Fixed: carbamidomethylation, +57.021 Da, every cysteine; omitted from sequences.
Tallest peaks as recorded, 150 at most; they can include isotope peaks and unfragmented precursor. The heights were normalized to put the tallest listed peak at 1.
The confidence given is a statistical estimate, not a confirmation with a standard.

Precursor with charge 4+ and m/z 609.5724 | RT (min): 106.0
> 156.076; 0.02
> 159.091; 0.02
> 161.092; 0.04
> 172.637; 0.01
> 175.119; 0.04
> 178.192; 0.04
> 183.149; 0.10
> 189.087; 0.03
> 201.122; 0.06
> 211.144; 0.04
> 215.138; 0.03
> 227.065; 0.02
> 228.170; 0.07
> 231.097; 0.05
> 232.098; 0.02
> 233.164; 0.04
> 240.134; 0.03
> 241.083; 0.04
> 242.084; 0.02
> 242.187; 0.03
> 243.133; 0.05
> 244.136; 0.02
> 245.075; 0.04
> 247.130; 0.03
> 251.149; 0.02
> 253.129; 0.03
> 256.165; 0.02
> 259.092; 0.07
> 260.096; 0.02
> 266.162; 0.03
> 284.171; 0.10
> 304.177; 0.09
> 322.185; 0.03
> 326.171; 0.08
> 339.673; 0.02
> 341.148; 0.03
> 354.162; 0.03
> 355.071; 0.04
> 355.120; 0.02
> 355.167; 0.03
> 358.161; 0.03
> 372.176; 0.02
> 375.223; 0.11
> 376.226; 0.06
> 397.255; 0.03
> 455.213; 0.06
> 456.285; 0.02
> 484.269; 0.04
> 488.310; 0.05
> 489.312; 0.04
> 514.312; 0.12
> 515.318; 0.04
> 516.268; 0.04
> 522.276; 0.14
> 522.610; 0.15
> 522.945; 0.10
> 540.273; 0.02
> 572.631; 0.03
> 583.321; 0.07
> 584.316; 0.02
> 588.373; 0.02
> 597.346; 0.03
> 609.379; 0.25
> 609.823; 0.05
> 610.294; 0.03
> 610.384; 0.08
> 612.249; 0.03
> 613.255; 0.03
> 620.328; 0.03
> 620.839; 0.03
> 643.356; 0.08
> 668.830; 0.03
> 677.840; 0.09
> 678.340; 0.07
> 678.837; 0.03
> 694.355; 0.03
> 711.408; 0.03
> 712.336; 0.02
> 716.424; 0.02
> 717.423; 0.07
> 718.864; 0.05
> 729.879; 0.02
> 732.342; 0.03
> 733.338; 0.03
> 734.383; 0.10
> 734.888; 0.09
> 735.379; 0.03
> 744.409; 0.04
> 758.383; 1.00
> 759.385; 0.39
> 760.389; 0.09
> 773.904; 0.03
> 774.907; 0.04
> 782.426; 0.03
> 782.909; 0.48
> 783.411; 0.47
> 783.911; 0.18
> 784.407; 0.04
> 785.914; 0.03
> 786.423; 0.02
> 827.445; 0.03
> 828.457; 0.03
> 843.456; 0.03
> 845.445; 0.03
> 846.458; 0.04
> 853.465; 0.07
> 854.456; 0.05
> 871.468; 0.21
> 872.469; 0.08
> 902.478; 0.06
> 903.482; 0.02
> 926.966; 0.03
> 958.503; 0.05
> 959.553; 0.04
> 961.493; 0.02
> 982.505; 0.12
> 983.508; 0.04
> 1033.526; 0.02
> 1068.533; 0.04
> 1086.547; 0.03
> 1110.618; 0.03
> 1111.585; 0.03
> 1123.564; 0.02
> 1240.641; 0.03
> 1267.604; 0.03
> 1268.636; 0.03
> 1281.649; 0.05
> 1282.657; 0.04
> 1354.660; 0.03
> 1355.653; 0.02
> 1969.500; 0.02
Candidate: RFPLEDIPLDEKEAAQWLHK
ID confidence: 0.99
Modifications: none; Molecular formula: C112H171N29O32; Error: -1.6 ppm; Intensity explained: 63%; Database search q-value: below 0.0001; Measured neutral mass: 2434.260 Da; Order taken from the database: R1-F2, P3-L4, A15-Q16, H19-K20
Fragment annotation:
m/z 758.383: b6
m/z 782.909: y13++
m/z 783.411: y13++ isotope
m/z 759.385: b6 isotope
m/z 871.468: b7
m/z 783.911: y13++ 2nd isotope
m/z 522.610: y13+++ isotope
m/z 522.276: y13+++
m/z 514.312: b4
m/z 982.505: y8
m/z 522.945: y13+++ 2nd isotope
m/z 183.149: internal PL-CO
m/z 284.171: y2
m/z 734.383: y12++
m/z 304.177: b2
m/z 677.840: y11++
m/z 760.389: b6 2nd isotope
m/z 734.888: y12++ isotope
m/z 872.469: b7 isotope
m/z 643.356: b5
m/z 326.171: internal DIP
m/z 853.465: y7
m/z 678.340: y11++ isotope
m/z 455.213: internal PLED
m/z 243.133: internal LE
m/z 718.864: b12-NH3++
m/z 211.144: internal PL
m/z 784.407: y13++ 3rd isotope
m/z 515.318: b4 isotope
m/z 983.508: y8 isotope
m/z 245.075: internal ED
m/z 266.162: y2-H2O
m/z 1110.618: y9
m/z 678.837: y11++ 2nd isotope
m/z 1354.660: y11
m/z 215.138: internal LE-CO
m/z 620.328: y10++
m/z 322.185: b5++
m/z 782.426: y6
m/z 397.255: y3
m/z 358.161: internal LED
m/z 668.830: y11-H2O++
m/z 926.966: b16++
m/z 773.904: y13-H2O++
m/z 1355.653: y11 isotope
m/z 159.091: immonium W
m/z 961.493: y16++
m/z 244.136: internal LE isotope
m/z 251.149: internal LH
m/z 227.065: internal ED-H2O
Another precursor seems to contribute: EELEEVIKDI (2+, m/z 608.82): y2 247.130, b2 259.092, b3 372.176, y3 375.223, y4 488.310, y6 716.424

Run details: The sample was taken from Homo sapiens. Conditions of this sample: material: retinal pigment epithelium, organelle-enriched fraction; clinical group: early AMD (Minnesota Grading System stage 2). Cleaved with trypsin. Recorded on Orbitrap Fusion Lumos.